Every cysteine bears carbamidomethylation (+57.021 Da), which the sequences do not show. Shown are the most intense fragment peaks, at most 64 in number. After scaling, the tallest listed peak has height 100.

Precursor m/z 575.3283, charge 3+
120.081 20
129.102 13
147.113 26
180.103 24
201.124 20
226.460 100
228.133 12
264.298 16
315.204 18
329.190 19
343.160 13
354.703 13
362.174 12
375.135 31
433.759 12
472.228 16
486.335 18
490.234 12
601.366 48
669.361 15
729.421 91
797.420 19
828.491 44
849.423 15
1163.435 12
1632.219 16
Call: LDQIAGAAGVVQDVLVR
Assignment confidence: probable
PTMs: none | Elemental formula: C75H130N22O24 | Mass error: +0.1 ppm | Explained intensity: 43% | Cleavages seen: 6 of 16 | Neutral mass: 1722.963 Da | Residues the ladder does not order: L1-A7, A8-G9, V14-R17
Peaks accounted for: 729.421 (y(6)), 601.366 (y(5)), 828.491 (y(7)), 201.124 (a(2)), 797.420 (b(9)), 486.335 (y(4)), 669.361 (b(7)), 343.160 (internal VQD), 228.133 (internal AGV)

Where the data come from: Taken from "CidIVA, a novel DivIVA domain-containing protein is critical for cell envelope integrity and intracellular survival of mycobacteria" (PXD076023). FLAG immunoprecipitation from cell lysates; reduction with TCEP, alkylation with iodoacetamide, trypsin digestion 16 h at 37 °C, C18 cleanup; LC-MS/MS on Orbitrap, Proteome Discoverer results. Conditions of this sample: organism: Mycobacterium smegmatis; material: cell lysate immunoprecipitate; treatment: anti-FLAG pull-down; time: 12 h growth. Cleaved with trypsin. Acquired on orbitrap with HCD.